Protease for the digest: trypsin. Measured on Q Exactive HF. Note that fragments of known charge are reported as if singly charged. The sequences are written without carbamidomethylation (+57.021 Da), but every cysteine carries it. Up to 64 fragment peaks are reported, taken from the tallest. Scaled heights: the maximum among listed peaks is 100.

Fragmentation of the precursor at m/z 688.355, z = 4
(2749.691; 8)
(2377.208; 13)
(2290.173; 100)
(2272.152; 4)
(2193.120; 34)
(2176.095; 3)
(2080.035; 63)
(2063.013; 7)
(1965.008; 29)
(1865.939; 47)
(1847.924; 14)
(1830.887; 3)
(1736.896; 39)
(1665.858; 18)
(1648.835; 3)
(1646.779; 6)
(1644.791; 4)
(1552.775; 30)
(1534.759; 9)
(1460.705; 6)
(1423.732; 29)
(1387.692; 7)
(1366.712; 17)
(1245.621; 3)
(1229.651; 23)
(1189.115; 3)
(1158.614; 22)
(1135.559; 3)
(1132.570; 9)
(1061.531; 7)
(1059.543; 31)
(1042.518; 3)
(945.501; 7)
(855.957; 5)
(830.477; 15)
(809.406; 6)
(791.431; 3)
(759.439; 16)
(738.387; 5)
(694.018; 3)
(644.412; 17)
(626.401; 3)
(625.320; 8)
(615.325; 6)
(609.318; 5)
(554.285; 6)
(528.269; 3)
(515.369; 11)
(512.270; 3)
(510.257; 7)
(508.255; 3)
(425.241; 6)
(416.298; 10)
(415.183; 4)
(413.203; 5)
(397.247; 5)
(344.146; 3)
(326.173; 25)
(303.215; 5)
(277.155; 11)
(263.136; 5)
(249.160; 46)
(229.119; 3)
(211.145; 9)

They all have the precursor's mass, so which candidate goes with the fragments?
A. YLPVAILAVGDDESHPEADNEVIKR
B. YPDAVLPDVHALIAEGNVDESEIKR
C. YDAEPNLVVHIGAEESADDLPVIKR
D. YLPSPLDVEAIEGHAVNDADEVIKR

Answer D: YLPSPLDVEAIEGHAVNDADEVIKR. Totals of matched b and y ions: 7 for A, 5 for B, 3 for C and 25 for D.

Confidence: firm
Interpreted peaks: 211.145 internal-LP; 229.119 internal-LD; 249.160 a2+; 277.155 b2+; 303.215 y2+; 326.173 internal-PLD; 344.146 internal-DVE; 413.203 internal-SPLD; 415.183 internal-DVEA; 416.298 y3+; 425.241 internal-PLDV; 510.257 internal-PSPLD; 515.369 y4+; 554.285 internal-PLDVE; 615.325 y11++; 625.320 internal-PLDVEA; 626.401 y5-H2O+; 644.412 y5+; 694.018 y19+++; 759.439 y6+; 830.477 y7+; 945.501 y8+; 1042.518 y9-NH3+; 1059.543 y9+; 1158.614 y10+; 1189.115 y22++; 1229.651 y11+; 1366.712 y12+; 1423.732 y13+; 1534.759 y14-H2O+; 1552.775 y14+; 1648.835 y15-NH3+; 1665.858 y15+; 1736.896 y16+; 1847.924 y17-H2O+; 1865.939 y17+; 1965.008 y18+; 2063.013 y19-NH3+; 2080.035 y19+; 2176.095 y20-NH3+; 2193.120 y20+; 2272.152 y21-H2O+; 2290.173 y21+; 2377.208 y22+